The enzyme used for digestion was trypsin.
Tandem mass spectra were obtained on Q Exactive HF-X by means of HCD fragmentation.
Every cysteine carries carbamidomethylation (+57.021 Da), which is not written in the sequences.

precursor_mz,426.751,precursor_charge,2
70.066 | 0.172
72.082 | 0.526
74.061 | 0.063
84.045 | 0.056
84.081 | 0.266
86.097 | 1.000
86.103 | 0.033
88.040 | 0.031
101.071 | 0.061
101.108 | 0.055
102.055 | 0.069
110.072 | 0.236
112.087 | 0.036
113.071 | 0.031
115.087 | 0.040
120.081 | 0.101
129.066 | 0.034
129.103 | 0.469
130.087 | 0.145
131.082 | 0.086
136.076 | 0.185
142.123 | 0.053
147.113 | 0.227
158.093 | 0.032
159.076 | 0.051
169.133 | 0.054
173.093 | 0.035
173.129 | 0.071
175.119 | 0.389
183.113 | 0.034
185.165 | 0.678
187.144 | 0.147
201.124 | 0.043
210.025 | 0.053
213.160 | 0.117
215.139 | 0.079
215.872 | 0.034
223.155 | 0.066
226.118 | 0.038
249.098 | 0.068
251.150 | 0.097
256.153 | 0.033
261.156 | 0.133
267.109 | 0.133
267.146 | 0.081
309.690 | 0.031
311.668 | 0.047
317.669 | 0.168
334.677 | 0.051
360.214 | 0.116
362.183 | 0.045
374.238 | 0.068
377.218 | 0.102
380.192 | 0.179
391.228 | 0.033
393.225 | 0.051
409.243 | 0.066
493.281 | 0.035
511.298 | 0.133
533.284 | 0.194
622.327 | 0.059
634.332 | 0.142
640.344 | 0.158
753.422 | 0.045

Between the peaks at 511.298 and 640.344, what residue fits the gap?
With a residue mass of 129.043, glutamine (Q) with deamidation matches the gap of 129.046.

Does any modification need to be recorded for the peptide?
Yes, report deamidation on Q3.

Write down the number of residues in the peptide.
Length: 7 residues.

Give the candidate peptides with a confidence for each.
VIQ(deam)HLNK
Est. probability: 99%
Could also be: none

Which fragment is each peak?
86.097,L/I immonium
185.165,a2
72.082,V immonium
129.103,y1-H2O
84.081,K-NH3 immonium
110.072,H immonium
147.113,y1
380.192,internal IQ(deam)H
640.344,y5
130.087,y1-NH3
261.156,y2
511.298,y4
267.109,internal Q(deam)H
213.160,b2
377.218,y6++
251.150,internal HL
374.238,y3
223.155,internal HL-CO
101.108,K immonium
753.422,y6
493.281,internal IQ(deam)HL
256.153,y4++

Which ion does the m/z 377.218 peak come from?
Ion y6++ is the peak at m/z 377.218: the last 6 residues (IQHLNK), charge 2+.

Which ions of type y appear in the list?
y1, y2, y3, y4, y5 and y6.

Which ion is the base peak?
The identity of the m/z 86.097 peak is L/I immonium: the immonium ion of leucine or isoleucine.

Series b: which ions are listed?
b2.